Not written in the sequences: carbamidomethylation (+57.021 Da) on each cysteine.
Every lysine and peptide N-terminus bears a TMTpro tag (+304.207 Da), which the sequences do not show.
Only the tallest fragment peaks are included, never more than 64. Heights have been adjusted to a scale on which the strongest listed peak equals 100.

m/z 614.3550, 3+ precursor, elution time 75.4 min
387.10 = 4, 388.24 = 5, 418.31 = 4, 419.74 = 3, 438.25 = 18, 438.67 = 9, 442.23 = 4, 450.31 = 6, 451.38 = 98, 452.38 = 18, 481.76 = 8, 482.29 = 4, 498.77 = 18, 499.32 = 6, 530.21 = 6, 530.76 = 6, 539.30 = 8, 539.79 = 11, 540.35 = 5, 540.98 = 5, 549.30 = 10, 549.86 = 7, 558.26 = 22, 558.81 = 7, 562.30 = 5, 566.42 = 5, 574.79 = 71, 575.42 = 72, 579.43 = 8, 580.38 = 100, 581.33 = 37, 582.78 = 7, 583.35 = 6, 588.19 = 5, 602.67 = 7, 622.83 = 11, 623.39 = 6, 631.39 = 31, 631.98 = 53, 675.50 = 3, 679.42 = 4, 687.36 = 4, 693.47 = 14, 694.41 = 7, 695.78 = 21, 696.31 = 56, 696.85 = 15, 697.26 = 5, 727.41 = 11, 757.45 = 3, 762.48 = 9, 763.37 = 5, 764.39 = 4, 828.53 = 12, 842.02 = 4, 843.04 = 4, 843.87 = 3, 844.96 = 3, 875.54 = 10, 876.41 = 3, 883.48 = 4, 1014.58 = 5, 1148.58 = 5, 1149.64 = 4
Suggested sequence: ATVGEISDALEK
Probability correct: 99%
Error: -0.4 ppm
Explained intensity: 55%
Bond coverage: 7 of 11
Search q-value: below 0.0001
Fragment matches: 438.25 = b6++; 451.38 = y1; 452.38 = y1 iso1; 481.76 = b7++; 539.30 = b8++; 574.79 = b9++; 580.38 = y2; 581.33 = y2 iso1; 622.83 = b10-H2O++ or b10-NH3++; 631.39 = b10++; 675.50 = y3-H2O; 693.47 = y3; 694.41 = y3 iso1; 696.31 = b11++; 762.48 = b5; 763.37 = b5 iso1; 875.54 = b6; 876.41 = b6 iso1; 1148.58 = b9; 1149.64 = b9 iso1

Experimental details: The origin of the sample is Streptomyces formicae. Recorded for this sample: material: whole-cell biomass; medium: SFM agar; time: 5 days growth. Proteolytic enzyme: trypsin. The instrument in this experiment was Orbitrap Eclipse; ions were fragmented by CID. Fragment masses are of low resolution, good to about 0.5 m/z.